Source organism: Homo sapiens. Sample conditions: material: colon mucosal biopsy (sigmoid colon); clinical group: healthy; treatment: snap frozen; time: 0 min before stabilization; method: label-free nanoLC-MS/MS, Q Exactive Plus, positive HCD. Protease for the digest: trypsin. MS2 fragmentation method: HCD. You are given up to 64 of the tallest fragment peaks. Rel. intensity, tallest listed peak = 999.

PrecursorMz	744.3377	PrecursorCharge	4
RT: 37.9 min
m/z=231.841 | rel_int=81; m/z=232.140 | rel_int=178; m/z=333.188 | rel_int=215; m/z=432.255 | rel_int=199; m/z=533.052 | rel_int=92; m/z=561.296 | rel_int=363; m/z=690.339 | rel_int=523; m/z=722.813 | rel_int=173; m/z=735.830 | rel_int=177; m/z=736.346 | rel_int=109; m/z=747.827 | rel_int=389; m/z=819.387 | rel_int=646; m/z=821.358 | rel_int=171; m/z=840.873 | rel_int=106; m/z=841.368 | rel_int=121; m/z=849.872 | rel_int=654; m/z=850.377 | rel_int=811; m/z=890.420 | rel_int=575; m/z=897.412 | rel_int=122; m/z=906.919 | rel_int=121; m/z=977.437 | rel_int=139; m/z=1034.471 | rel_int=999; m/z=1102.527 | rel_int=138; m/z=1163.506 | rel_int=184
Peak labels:
* 232.140 = y2 +GR
* 333.188 = y3 +T
* 432.255 = y4 +V
* 561.296 = y5 +E
* 690.339 = y6 +E
* 819.387 = y7 +E
* 890.420 = y8 +A
* 977.437 = y9 +S
* 1034.471 = y10 +G
* 1163.506 = y11 +E
* 747.827 = b15++
* 821.358 = b16++ +F
* 849.872 = b17++ +G
* 840.873 = b17-H2O++
* 841.368 = b17-NH3++
* 850.377 = b17++ M+1
Top hit: EKEEAAAGEHAGGQEFGLEGSAEEEVTGR
Est. probability: 90%
Modified residues: none; Chemical formula: C122H188N36O51; Share of listed intensity explained: 86%; Cleavages seen: 13 of 28; Protein match: Apolipoprotein B receptor (APOBR, Q0VD83); Protein's organism: Homo sapiens; Precursor neutral mass: 2973.322 Da; Order not fixed by the main ion series: E1-E15, G28-R29